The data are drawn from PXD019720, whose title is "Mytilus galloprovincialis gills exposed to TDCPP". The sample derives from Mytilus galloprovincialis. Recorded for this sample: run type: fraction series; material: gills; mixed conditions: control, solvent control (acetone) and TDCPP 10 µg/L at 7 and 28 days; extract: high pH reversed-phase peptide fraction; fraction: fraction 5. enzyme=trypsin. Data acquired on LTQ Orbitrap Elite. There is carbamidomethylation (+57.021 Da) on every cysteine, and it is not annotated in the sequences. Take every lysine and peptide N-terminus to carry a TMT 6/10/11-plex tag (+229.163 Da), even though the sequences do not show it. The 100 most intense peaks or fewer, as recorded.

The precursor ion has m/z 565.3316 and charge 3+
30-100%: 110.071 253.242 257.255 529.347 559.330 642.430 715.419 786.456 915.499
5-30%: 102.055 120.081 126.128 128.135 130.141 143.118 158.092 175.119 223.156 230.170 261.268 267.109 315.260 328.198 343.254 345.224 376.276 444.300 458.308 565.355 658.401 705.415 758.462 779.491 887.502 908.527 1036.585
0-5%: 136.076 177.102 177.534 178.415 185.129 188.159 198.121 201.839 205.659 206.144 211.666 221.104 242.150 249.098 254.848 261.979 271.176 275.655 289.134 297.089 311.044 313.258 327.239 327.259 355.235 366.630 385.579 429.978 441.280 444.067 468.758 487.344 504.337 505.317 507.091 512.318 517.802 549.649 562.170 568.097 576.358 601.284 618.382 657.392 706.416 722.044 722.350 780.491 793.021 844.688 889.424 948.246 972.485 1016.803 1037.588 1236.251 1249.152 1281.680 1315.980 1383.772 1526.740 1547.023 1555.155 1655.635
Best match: ITDVGAEHIALGLR
How sure: confident
Next best: none found
Modifications: only the fixed ones
Chemical formula: C72[13C]4H129N20[15N]O22
Theoretical neutral mass: 1692.9726 Da
Precursor mass error: +0.2 ppm
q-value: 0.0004
Source protein: Leucine-rich repeat-containing protein 71 (MGAL_10B038159, A0A8B6HPP0)
Residues: 277-290
Fragment assignments:
175.119 y1
345.224 y3
458.308 y4
529.347 y5
642.430 y6
779.491 y7
908.527 y8
1036.585 y10
343.254 b1
444.300 b2
559.330 b3
658.401 b4
715.419 b5
786.456 b6
915.499 b7
158.092 y1-NH3
271.176 y2-NH3
328.198 y3-NH3
441.280 y4-NH3
512.318 y5-NH3
315.260 a1
758.462 a6
887.502 a7
185.129 int IA
242.150 int ALG
249.098 int EH-H2O
267.109 int EH
355.235 int IALG
102.055 Imm-E
110.071 Imm-H
230.170 intact tag
126.128 reporter ion
128.135 reporter ion
130.141 reporter ion
780.491 y7 13C
1037.588 y10 13C